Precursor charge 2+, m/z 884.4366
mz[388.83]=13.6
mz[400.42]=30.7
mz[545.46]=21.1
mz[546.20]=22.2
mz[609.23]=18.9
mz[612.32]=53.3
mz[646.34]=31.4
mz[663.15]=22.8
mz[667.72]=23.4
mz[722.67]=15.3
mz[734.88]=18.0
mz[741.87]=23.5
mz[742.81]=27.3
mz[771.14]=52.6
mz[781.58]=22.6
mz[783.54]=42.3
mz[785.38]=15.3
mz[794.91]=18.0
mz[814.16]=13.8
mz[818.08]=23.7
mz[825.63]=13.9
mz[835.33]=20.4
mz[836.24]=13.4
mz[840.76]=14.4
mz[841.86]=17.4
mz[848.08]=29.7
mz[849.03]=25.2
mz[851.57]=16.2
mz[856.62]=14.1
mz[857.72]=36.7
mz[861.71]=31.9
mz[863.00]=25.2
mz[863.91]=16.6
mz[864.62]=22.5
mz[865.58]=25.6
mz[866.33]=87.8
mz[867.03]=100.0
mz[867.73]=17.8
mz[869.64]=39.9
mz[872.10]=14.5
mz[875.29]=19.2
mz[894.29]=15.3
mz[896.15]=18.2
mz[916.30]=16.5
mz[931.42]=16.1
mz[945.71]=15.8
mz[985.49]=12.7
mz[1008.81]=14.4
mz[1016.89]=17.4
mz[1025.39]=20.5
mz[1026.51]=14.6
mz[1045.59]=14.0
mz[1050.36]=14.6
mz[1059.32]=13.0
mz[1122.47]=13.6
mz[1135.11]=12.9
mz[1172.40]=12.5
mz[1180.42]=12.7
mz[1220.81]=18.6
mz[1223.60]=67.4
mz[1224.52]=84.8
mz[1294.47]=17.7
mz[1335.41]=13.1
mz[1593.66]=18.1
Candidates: {"VGAGPYPTEIHGDIADR": 0.99}
Calculated mass: 1766.8588 Da
Error: -0.1 ppm
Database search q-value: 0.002
Precursor neutral mass: 1766.859 Da
Identified fragments: 545.46 b6, 612.32 y11++, 646.34 y6, 771.14 y14++, 783.54 y7, 835.33 y16++, 985.49 b10, 1025.39 y9, 1026.51 y9 isotope, 1122.47 b11, 1223.60 y11

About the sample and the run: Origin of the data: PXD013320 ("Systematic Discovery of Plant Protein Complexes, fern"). Taxon: Ceratopteris richardii. Native protein complexes of fern (Ceratopteris richardii) frond extract were separated by size exclusion chromatography to profile co-fractionating proteins. Runs are consecutive fractions of a single separation, with no treatment comparison. The sample: run type: fraction series; material: frond extract; extract: native extract, size exclusion chromatography. Digest: trypsin. Instrument = Orbitrap Fusion. Low-resolution MS/MS; allow 0.5 m/z on fragment masses.